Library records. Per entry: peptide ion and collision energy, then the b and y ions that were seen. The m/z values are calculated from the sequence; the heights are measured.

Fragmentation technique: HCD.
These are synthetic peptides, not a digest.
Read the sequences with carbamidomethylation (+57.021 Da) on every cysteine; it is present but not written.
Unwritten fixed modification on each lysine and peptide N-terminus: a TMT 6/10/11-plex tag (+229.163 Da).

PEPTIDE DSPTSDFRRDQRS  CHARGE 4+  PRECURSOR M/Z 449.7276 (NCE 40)
322.174 / 3999 (y7+++)
331.172 / 300 (y5++)
345.197 / 5400 (b1)
390.210 / 1400 (y3)
431.225 / 500 (b9+++)
432.229 / 10000 (b2)
455.560 / 400 (y11+++)
469.567 / 100 (b10+++)
482.757 / 500 (y7++)
484.571 / 100 (y12+++)
505.237 / 500 (y4)
529.282 / 200 (b3)
583.787 / 300 (y9++)
630.330 / 300 (b4)
634.311 / 300 (y10++)
661.338 / 200 (y5)
717.362 / 100 (b5)
832.389 / 1000 (b6)

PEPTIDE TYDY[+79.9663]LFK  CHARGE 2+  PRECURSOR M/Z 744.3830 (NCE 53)
331.218 / 5298 (b1)
376.276 / 3401 (y1)
494.281 / 1700 (b2)
523.344 / 1801 (y2)
609.308 / 10000 (b3)
852.338 / 500 (b4)

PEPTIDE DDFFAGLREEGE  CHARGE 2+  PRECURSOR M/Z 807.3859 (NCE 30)
148.060 / 400 (y1)
205.082 / 800 (y2)
334.124 / 200 (y3)
345.197 / 3799 (b1)
460.224 / 10000 (b2)
463.167 / 300 (y4)
576.306 / 3201 (b8++)
607.292 / 1600 (b3)
619.268 / 500 (y5)
640.827 / 1700 (b9++)
705.349 / 6499 (b10++)
732.352 / 300 (y6)
733.859 / 1600 (b11++)
754.361 / 2000 (b4)
789.374 / 1300 (y7)
825.398 / 2300 (b5)
860.411 / 1100 (y8)
882.419 / 1899 (b6)
995.504 / 1100 (b7)
1007.479 / 900 (y9)
1154.548 / 3701 (y10)
1269.575 / 1400 (y11)

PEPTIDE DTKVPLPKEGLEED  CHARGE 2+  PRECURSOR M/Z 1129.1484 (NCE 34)
345.197 / 2400 (b1)
446.245 / 800 (b2)
784.013 / 3799 (b8++)
803.503 / 8398 (b3)
848.534 / 5400 (b9++)
877.045 / 3000 (b10++)
902.571 / 9800 (b4)
906.530 / 800 (y12++)
933.587 / 2800 (b11++)
957.053 / 7998 (y13++)
998.108 / 4099 (b12++)
999.624 / 1100 (b5)
1062.630 / 3999 (b13++)
1112.708 / 5298 (b6)
1145.589 / 10000 (y8)
1258.673 / 500 (y9)
1355.726 / 7598 (y10)
1454.794 / 900 (y11)

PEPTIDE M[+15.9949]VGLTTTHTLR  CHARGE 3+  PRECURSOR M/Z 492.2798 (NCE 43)
175.119 / 8184 (y1)
263.658 / 4417 (y4++)
288.203 / 2856 (y2)
314.182 / 909 (y5++)
364.706 / 390 (y6++)
377.206 / 7920 (b1)
389.251 / 10000 (y3)
476.274 / 3635 (b2)
526.310 / 9092 (y4)
533.295 / 9741 (b3)
627.357 / 6621 (y5)
646.380 / 3118 (b4)
728.405 / 4675 (y6)
747.427 / 519 (b5)
829.453 / 2727 (y7)
999.558 / 519 (y9)

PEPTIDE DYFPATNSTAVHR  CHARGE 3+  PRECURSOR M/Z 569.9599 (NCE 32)
175.119 / 3225 (y1)
312.178 / 645 (y2)
335.685 / 323 (y6++)
345.197 / 645 (b1)
411.246 / 1290 (y3)
443.230 / 323 (y8++)
482.283 / 1613 (y4)
508.260 / 2903 (b2)
527.275 / 645 (y10++)
583.331 / 2258 (y5)
655.329 / 10000 (b3)
670.363 / 2903 (y6)
752.382 / 645 (b4)
767.380 / 968 (b12++)
784.406 / 2903 (y7)
823.419 / 2581 (b5)
885.454 / 1936 (y8)
924.466 / 645 (b6)
956.491 / 645 (y9)
1053.544 / 323 (y10)

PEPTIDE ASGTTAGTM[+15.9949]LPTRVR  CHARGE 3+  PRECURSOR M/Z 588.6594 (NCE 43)
175.119 / 10000 (y1)
215.648 / 1510 (y3++)
274.187 / 1321 (y2)
301.207 / 2830 (b1)
314.698 / 5659 (y5++)
371.240 / 2075 (y6++)
388.239 / 944 (b2)
430.288 / 378 (y3)
444.758 / 378 (y7++)
445.261 / 2452 (b3)
531.336 / 566 (y4)
546.308 / 5474 (b4)
628.389 / 6792 (y5)
647.356 / 7734 (b5)
718.393 / 3962 (b6)
732.385 / 566 (y14++)
741.473 / 1132 (y6)
745.895 / 378 (b13++)
775.415 / 5474 (b7)
876.462 / 2264 (b8)